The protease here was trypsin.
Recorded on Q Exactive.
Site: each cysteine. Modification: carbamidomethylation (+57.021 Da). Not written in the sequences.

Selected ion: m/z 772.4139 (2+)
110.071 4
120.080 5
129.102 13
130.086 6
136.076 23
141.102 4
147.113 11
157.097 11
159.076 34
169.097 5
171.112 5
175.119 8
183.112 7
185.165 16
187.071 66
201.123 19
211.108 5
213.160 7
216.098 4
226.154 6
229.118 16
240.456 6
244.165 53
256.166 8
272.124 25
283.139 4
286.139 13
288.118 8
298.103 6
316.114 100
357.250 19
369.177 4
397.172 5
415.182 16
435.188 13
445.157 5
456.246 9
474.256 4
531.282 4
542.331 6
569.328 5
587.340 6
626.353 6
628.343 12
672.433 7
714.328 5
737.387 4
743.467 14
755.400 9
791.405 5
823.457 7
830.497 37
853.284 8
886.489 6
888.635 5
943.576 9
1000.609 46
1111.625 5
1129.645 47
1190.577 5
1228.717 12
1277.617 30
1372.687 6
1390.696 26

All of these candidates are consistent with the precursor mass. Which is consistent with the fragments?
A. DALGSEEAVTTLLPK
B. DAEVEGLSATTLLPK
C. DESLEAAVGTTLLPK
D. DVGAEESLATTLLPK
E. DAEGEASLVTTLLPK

Answer: B, DAEVEGLSATTLLPK.

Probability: 99%
Interpreted peaks:
y1-H2O+ 129.102
y1-NH3+ 130.086
y1+ 147.113
a2+ 159.076
internal-GL 171.112
internal-LS-H2O 183.112
b2+ 187.071
internal-LS 201.123
internal-EV-H2O 211.108
y2-H2O+ 226.154
internal-EV 229.118
y2+ 244.165
internal-VEG 286.139
a3+ 288.118
b3-H2O+ 298.103
b3+ 316.114
y3+ 357.250
b4-H2O+ 397.172
b4+ 415.182
y6+ 672.433
b7+ 714.328
y7+ 743.467
y8+ 830.497
y9+ 943.576
y10+ 1000.609
y11-H2O+ 1111.625
y11+ 1129.645
y12+ 1228.717